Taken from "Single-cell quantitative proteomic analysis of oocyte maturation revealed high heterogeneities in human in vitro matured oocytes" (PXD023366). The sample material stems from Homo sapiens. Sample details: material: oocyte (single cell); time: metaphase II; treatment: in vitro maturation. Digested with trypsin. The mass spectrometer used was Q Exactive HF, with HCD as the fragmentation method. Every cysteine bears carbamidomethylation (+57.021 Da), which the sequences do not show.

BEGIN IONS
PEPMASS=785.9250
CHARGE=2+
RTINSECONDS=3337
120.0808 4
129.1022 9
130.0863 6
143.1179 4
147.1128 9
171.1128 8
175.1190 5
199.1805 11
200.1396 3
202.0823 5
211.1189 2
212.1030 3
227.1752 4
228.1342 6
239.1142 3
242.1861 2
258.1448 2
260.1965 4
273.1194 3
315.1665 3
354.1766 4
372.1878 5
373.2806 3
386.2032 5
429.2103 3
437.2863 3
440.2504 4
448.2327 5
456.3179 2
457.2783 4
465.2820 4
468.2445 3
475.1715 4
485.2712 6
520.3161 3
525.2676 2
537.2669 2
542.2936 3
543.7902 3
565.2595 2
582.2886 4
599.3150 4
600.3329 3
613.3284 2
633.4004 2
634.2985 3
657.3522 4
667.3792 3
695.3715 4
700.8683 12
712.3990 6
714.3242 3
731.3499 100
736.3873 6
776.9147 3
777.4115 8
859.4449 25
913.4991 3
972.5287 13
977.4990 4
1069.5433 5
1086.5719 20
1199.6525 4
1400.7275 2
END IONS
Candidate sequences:
1. VASNLNLKPGECLR	99%
PTMs: only the fixed ones | Mass error: +3.6 ppm | Bonds covered: 11 of 13 | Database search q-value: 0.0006 | Measured neutral mass: 1569.835 Da | Peptide ends: one end was not made by the enzyme | Residues the ladder does not order: G10-E11, C12-L13
What each peak is: 175.1190 (y1), 448.2327 (y3), 634.2985 (y5), 731.3499 (y6), 859.4449 (y7), 972.5287 (y8), 1086.5719 (y9), 543.7902 (y9 2+), 1199.6525 (y10), 600.3329 (y10 2+), 657.3522 (y11 2+), 1400.7275 (y12), 700.8683 (y12 2+), 736.3873 (y13 2+), 171.1128 (b2), 258.1448 (b3), 372.1878 (b4), 485.2712 (b5), 599.3150 (b6), 712.3990 (b7), 714.3242 (y6-NH3), 1069.5433 (y9-NH3), 354.1766 (b4-H2O), 468.2445 (b5-NH3), 582.2886 (b6-NH3), 695.3715 (b7-NH3), 143.1179 (a2), 457.2783 (a5), 776.9147 (precursor-H2O 2+), 777.4115 (precursor-NH3 2+), 200.1396 (int. NL-CO), 202.0823 (int. SN), 228.1342 (int. NL), 242.1861 (int. LK), 273.1194 (int. ASN), 315.1665 (int. SNL), 386.2032 (int. ASNL), 429.2103 (int. SNLN)